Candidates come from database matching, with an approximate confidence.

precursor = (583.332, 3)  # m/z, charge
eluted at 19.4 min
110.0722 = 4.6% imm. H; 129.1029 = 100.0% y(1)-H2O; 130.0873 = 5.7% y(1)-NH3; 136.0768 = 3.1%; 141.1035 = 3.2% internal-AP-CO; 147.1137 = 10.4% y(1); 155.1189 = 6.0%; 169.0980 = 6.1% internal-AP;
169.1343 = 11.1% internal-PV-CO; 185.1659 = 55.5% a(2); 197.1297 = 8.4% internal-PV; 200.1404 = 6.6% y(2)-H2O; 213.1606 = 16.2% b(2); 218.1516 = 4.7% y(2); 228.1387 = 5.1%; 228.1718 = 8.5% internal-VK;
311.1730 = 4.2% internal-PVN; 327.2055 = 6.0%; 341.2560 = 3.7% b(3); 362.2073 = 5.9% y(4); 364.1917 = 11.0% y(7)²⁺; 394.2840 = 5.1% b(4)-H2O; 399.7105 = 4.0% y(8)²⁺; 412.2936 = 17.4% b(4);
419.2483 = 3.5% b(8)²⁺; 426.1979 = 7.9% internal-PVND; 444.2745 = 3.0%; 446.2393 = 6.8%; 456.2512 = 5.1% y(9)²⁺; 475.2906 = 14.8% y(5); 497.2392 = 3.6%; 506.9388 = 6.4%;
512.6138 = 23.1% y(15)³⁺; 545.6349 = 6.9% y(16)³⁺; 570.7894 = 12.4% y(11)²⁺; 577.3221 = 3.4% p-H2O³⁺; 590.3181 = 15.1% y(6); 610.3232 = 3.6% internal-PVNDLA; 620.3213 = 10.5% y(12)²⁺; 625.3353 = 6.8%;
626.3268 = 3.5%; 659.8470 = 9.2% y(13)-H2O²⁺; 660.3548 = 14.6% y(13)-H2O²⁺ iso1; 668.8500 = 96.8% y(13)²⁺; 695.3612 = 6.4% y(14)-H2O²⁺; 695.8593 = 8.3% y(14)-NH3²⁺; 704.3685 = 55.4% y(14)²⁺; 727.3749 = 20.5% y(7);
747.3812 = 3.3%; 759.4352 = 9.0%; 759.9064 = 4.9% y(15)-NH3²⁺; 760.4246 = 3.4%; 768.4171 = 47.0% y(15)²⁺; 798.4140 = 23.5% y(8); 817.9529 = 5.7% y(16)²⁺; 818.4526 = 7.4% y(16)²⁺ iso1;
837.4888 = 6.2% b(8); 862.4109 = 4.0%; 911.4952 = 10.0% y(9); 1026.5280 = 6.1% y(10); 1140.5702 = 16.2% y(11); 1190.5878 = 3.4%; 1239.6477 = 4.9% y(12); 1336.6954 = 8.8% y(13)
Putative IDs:
1) IVKAPVNDLAHDLGSAK (prob. 99%)
PTMs: none | Elemental formula: C77H130N22O24 | Matched intensity: 91% | Backbone bonds with an ion: 15 of 16 | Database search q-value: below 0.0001 | Observed mass: 1746.974 Da | Order not shown by the fragments: G14-S15

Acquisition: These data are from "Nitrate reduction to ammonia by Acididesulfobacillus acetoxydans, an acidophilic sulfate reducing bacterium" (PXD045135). Material from Acididesulfobacillus acetoxydans was analysed. Cells sonicated, proteins reduced, alkylated, captured by protein aggregation capture, trypsin digested, C8 cleanup; nanoLC EASY-nLC1000 C18 50 min gradient, Orbitrap Exploris 480 DDA, MaxQuant LFQ. Proteins were subjected to digestion with trypsin. These are HCD spectra acquired on Orbitrap Exploris 480.